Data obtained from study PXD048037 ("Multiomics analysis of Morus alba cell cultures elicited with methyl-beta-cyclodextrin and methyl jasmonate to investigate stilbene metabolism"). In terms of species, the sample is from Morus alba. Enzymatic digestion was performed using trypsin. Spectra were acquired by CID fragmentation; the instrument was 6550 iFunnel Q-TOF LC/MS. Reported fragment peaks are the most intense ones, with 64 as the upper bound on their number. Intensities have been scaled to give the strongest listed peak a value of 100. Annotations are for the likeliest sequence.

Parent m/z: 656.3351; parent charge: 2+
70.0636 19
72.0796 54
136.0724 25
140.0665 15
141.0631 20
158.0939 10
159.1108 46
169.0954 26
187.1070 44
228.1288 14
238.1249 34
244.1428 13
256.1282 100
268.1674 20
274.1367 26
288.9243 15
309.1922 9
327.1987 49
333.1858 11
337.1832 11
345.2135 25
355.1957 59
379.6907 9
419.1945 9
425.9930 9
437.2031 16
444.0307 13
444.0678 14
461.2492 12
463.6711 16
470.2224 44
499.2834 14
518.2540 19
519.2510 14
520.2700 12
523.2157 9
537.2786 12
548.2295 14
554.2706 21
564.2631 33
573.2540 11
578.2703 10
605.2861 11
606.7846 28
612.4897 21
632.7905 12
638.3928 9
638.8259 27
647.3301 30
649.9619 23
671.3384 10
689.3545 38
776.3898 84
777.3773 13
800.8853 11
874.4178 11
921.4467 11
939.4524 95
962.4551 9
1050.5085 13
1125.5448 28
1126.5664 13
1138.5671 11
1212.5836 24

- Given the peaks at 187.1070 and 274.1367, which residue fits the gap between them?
  Subtraction gives 87.0297, which matches the residue mass of serine (S) (87.0320).

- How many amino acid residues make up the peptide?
  The peptide is 12 residues long.

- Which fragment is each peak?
  b3-H2O: 256.1282
y8: 939.4524
y7: 776.3898
b4-H2O: 355.1957
Imm-V: 72.0796
a2: 159.1108
y8++: 470.2224
b2: 187.1070
y6: 689.3545
p-H2O++: 647.3301
y10: 1125.5448
y11++: 606.7846
b2-H2O: 169.0954
b3: 274.1367
y11: 1212.5836
y10-H2O++: 554.2706
b5-H2O: 518.2540
int. SSVY: 437.2031
b10: 1050.5085
y2-H2O: 244.1428
y4: 461.2492
b6-H2O: 605.2861
y3: 333.1858
y8-H2O: 921.4467
y1-NH3: 158.0939
y6-H2O: 671.3384
b9-NH3: 962.4551
y7-H2O++: 379.6907

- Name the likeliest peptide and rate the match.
  VSSVYSEVQASR - high, 99%

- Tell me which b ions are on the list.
  b2, b3 and b10.

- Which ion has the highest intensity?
  What appears at m/z 256.1282 is b3-H2O, namely the first 3 residues (VSS), charge 1+ after loss of water.